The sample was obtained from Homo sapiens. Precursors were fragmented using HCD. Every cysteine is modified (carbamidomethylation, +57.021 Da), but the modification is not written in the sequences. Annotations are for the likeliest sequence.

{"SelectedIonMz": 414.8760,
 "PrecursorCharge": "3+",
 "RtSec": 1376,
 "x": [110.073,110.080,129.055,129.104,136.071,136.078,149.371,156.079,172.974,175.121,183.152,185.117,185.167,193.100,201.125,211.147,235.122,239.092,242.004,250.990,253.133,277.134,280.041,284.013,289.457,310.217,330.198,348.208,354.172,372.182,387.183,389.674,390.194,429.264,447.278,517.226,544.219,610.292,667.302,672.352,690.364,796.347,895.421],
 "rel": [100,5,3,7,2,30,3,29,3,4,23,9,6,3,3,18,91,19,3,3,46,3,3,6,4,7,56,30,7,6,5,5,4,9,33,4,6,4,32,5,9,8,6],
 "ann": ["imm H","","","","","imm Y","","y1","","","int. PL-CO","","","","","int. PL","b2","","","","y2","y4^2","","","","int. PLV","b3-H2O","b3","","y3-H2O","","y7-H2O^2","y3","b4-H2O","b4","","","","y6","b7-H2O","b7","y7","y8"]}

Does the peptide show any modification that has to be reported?
No, nothing to report.

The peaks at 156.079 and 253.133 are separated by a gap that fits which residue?
Gap 97.054: proline (P), residue mass 97.053.

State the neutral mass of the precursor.
Evaluating 3 × (m/z − 1.00728) gives 1241.606 Da.

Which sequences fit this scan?
1) HPLVEGGYHPH (0.99)